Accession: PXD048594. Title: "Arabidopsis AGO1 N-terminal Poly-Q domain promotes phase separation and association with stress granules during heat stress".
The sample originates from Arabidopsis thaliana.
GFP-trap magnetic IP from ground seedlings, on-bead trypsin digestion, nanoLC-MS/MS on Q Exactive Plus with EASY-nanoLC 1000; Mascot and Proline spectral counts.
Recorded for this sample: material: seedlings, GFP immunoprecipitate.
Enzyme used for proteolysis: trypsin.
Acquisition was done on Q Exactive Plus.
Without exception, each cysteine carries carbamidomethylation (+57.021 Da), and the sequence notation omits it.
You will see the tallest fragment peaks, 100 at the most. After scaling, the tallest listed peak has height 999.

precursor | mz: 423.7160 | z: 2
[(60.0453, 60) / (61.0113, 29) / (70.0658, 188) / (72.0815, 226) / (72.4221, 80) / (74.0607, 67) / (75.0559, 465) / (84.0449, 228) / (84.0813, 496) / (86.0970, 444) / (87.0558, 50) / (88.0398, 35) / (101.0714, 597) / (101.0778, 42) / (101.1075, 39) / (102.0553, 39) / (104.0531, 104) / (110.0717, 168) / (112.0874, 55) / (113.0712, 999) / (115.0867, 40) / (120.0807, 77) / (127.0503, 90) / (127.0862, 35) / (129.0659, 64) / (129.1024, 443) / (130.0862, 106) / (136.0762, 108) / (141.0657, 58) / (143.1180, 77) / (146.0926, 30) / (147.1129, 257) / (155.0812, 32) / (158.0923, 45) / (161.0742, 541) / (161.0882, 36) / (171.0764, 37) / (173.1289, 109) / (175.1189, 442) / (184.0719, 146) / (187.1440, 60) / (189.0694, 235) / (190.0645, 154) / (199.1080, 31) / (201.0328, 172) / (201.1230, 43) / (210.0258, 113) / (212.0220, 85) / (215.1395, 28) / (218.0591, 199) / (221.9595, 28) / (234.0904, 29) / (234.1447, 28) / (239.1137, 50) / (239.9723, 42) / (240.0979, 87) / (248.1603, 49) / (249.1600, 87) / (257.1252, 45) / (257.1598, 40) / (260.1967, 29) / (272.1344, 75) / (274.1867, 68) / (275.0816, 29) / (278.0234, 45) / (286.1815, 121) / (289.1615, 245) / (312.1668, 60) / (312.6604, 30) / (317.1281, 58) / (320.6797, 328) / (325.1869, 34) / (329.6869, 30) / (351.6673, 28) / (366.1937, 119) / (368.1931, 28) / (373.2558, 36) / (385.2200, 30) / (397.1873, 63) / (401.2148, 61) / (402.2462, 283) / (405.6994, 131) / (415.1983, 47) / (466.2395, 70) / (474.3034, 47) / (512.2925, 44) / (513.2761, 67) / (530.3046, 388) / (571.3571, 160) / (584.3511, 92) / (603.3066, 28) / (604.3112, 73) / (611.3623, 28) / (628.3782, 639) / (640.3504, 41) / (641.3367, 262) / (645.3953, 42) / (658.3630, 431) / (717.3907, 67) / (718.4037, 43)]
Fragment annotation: 175.1189 [y1+ +R] | 289.1615 [y2+ +N] | 402.2462 [y3+ +L] | 530.3046 [y4+ +Q] | 658.3630 [y5+ +Q] | 329.6869 [y5++] | 189.0694 [b2+ +GM] | 317.1281 [b3+ +Q] | 158.0923 [y1-NH3+] | 272.1344 [y2-NH3+] | 385.2200 [y3-NH3+] | 512.2925 [y4-H2O+] | 513.2761 [y4-NH3+] | 641.3367 [y5-NH3+] | 161.0742 [a2+] | 415.1983 [prec-NH3++] | 84.0449 [imm(Q-NH3)] | 86.0970 [imm(L/I)] | 87.0558 [imm(N)] | 101.0714 [imm(Q)] | 104.0531 [imm(M)] | 112.0874 [imm(R-NH3)]
Proposed peptides:
- GMQQLNR, probability 99%
Modifications: none | Formula: C33H59N13O11S | Calculated mass: 845.4178 Da | Error: -0.4 ppm | Matched intensity: 35% | Backbone bonds with an ion: 5 of 6 | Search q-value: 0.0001